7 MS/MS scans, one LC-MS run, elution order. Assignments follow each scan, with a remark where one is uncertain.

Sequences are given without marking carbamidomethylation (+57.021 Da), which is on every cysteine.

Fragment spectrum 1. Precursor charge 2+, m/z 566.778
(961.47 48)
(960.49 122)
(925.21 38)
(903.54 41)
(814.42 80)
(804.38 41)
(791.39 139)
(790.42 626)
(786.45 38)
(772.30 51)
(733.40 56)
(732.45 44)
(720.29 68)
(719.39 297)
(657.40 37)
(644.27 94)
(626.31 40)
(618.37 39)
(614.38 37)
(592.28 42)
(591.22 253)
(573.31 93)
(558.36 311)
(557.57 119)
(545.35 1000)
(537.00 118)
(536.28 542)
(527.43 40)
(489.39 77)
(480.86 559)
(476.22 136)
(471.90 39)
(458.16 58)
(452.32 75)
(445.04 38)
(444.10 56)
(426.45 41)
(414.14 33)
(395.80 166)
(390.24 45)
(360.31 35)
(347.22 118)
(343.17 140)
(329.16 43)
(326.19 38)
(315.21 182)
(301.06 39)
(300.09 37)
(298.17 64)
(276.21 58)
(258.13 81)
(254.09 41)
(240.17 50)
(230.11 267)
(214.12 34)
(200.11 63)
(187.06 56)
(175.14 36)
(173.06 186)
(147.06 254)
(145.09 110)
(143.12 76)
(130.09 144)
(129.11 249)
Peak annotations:
147.06: y1
276.21: y2
347.22: y3
476.22: y4
591.22: y5
719.39: y6
360.31: y6++
790.42: y7
395.80: y7++
903.54: y8
452.32: y8++
960.49: y9
480.86: y9++
173.06: b1
230.11: b2
343.17: b3
414.14: b4
657.40: b6
786.45: b7
129.11: y1-H2O
258.13: y2-H2O
458.16: y4-H2O
573.31: y5-H2O
772.30: y7-H2O
145.09: a1
315.21: a3
592.28: y5 iso1
720.29: y6 iso1
791.39: y7 iso1
961.47: y9 iso1
Leading candidate: [Carbamyl]-EGIAKDEAEK, 90%
Explained intensity: 56%
Bond coverage: 9 of 9
Protein match: Large ribosomal subunit protein bL12 (rplL, A0A147J0E5)

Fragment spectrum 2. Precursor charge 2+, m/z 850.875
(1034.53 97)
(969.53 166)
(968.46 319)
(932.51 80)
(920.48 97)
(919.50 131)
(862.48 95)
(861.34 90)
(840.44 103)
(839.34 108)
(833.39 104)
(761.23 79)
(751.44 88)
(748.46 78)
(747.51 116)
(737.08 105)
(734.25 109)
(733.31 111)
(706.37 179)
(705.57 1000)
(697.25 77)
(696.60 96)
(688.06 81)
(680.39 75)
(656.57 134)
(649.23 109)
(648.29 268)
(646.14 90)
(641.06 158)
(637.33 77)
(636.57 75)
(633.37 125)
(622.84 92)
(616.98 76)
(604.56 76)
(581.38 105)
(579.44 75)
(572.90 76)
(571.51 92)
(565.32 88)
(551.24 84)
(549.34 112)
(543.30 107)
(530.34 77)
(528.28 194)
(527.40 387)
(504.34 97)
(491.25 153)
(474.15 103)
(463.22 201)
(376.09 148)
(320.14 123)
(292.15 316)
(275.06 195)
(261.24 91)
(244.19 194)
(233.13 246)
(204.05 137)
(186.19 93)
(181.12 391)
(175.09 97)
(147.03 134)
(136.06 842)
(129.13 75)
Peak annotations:
147.03: y1
633.37: y6
747.51: y7
862.48: y8
919.50: y9
1034.53: y10
705.57: y13++
292.15: b2
839.34: b7
129.13: y1-H2O
275.06: b2-NH3
920.48: y9 iso1
Leading candidate: YQPYDN[Deamidated]GDNANSTIK, 95%
Explained intensity: 25%
Bond coverage: 7 of 14

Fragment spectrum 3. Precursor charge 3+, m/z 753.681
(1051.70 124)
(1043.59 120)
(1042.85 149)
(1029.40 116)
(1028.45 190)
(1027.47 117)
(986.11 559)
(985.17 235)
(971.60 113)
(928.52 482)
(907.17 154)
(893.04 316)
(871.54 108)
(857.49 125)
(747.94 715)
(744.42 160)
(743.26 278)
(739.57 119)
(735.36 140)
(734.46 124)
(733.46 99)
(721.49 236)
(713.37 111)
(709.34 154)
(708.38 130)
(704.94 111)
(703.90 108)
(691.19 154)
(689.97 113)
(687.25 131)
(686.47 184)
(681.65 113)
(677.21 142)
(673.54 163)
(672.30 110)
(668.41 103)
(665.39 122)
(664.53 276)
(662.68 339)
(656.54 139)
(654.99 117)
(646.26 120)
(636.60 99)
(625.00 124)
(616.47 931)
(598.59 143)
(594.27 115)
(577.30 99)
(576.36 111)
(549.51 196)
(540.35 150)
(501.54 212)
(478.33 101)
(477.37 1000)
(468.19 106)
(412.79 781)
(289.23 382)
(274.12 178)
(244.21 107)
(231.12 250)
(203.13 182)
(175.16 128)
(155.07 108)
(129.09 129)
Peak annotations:
175.16: y1
289.23: y2
412.79: y6++
477.37: y7++
616.47: y9++
662.68: y16+++
274.12: b3
1028.45: b10
986.11: b17++
1042.85: b18++
747.94: precursor-H2O+++
1029.40: b10 iso1
Leading candidate: SGQ[Deamidated]IAALDRDYDEYRSENR, 70%; anything else, 30%

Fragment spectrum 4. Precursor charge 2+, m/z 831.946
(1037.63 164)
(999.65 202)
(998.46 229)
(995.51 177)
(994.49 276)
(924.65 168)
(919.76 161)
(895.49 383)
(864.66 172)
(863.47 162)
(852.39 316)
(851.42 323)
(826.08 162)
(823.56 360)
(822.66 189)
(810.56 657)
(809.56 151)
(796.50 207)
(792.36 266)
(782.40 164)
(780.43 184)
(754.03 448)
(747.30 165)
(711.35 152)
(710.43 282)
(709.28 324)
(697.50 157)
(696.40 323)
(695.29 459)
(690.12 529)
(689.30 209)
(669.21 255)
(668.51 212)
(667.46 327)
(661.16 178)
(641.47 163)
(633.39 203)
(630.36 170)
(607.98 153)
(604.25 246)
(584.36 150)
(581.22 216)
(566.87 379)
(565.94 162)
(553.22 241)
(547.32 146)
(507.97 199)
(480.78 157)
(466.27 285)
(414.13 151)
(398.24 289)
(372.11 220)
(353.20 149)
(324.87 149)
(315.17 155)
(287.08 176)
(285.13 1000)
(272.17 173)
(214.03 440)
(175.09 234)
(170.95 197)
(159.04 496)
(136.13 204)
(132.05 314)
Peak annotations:
175.09: y1
466.27: y4
581.22: y5
709.28: y6
895.49: y8
994.49: y9
547.32: y10++
633.39: y12++
690.12: y13++
754.03: y15++
214.03: b2
285.13: b3
398.24: b4
669.21: b7
641.47: a7
136.13: immonium Y
995.51: y9 iso1
Leading candidate: [Carbamyl]-LGAIGDVVSVKDGYAR, 85%; anything else, 15%
Explained intensity: 34%
Bond coverage: 11 of 15
Protein match: Large ribosomal subunit protein bL9 (rplI, A0ABU5LP21)

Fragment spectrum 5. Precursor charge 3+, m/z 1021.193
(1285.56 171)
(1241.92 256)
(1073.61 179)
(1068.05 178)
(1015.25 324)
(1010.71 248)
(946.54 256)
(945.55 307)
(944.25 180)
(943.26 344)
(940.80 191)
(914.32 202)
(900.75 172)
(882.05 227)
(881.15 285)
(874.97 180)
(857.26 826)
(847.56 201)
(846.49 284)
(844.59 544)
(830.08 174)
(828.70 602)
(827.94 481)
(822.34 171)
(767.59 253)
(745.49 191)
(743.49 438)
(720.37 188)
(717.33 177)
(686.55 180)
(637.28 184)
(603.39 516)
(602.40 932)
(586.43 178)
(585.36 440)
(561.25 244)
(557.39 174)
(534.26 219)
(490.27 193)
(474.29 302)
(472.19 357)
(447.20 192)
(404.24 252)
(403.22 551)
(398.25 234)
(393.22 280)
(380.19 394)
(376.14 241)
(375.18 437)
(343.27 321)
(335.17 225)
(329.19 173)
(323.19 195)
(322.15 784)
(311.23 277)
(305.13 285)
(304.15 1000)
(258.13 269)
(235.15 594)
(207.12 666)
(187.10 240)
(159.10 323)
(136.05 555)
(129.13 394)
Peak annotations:
335.17: y3
602.40: y6
717.33: y7
846.49: y8
945.55: y9
1073.61: y10
767.59: y14++
1068.05: y19++
827.94: y22+++
857.26: y23+++
235.15: b2
322.15: b3
129.13: y1-H2O
304.15: b3-H2O
403.22: b4-H2O
474.29: b5-H2O
561.25: b6-H2O
745.49: b8-H2O
207.12: a2
393.22: a4
136.05: immonium Y
Leading candidate: AYSVASPSYDEKLDFLSIKVEDGPLTSK selected as M+2, 90%
Explained intensity: 45%
Bond coverage: 12 of 27

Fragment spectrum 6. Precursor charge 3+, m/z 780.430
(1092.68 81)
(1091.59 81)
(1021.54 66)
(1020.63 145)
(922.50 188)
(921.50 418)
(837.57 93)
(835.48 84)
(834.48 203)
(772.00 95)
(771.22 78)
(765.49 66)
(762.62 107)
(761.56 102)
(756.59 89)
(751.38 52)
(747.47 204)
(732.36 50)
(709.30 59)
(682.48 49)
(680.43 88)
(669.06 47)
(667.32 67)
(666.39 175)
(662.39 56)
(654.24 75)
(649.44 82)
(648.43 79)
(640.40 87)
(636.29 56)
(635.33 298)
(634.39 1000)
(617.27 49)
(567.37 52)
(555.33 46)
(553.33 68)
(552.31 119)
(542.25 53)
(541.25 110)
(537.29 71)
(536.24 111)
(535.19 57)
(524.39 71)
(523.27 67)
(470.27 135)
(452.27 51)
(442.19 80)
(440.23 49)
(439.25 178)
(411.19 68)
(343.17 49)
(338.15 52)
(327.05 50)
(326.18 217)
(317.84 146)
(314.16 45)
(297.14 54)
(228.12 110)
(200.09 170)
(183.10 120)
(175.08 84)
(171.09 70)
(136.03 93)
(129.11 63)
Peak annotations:
175.08: y1
338.15: y2
634.39: y5
317.84: y5++
747.47: y6
834.48: y7
921.50: y8
1020.63: y9
1091.59: y10
732.36: y14++
837.57: y16++
228.12: b2
553.33: b5
666.39: b6
1092.68: b10
617.27: y5-NH3
772.00: y15-H2O++
536.24: b5-NH3
648.43: b6-H2O
649.44: b6-NH3
761.56: b7-H2O
200.09: a2
297.14: a3
136.03: immonium Y
635.33: y5 iso1
667.32: b6 iso1
835.48: y7 iso1
922.50: y8 iso1
1021.54: y9 iso1
Leading candidate: QVPIDILPTN[Deamidated]GVAVSSLPAQYR, 70%; QVPIDILPTNGVAVSSLPAQYR selected as M+1, 20%
Either deamidation, or the instrument picked a heavier isotope.
Protein match: TonB-dependent receptor (N4G62_12820, A0ABU5LSJ4)

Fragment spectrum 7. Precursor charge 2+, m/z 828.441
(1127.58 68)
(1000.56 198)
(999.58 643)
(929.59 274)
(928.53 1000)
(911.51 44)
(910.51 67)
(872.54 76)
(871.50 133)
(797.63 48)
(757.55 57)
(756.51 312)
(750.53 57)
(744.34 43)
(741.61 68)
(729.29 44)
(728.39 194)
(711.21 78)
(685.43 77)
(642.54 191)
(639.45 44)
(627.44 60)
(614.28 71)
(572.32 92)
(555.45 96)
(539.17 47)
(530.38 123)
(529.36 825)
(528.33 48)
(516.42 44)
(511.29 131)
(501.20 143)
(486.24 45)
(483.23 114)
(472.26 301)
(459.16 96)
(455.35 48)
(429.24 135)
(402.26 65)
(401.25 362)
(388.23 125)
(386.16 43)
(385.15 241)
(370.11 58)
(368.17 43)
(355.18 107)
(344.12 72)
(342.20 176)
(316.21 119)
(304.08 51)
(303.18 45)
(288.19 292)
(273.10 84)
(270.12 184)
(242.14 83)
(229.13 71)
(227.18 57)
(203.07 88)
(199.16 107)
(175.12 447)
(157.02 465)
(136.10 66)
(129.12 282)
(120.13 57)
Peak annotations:
175.12: y1
288.19: y2
401.25: y3
529.36: y5
642.54: y6
756.51: y7
871.50: y8
928.53: y9
999.58: y10
750.53: y15++
157.02: b1
270.12: b2
385.15: b3
728.39: b7
455.35: y4-NH3
910.51: y9-H2O
555.45: y11-H2O++
368.17: b3-NH3
511.29: b5-H2O
639.45: b6-H2O
711.21: b7-NH3
129.12: a1
242.14: a2
501.20: a5
472.26: b4 or y4
386.16: b3 iso1
402.26: y3 iso1
530.38: y5 iso1
729.29: b7 iso1
757.55: y7 iso1
872.54: y8 iso1
929.59: y9 iso1
1000.56: y10 iso1
Leading candidate: [Carbamyl]-LLDSGQAGDNIGALIR, 80%; anything else, 20%

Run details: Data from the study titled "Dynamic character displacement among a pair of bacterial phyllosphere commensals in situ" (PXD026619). Species listed for the study: Rhizobium sp. Leaf68 and Sphingomonas sp. Leaf257. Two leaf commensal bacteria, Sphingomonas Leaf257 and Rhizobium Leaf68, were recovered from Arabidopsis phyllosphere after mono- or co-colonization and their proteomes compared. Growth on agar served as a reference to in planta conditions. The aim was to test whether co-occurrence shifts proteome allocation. Digestion was done with trypsin. Instrument and fragmentation method: Orbitrap Fusion, HCD. MS2 resolution: low (0.5 m/z tolerance).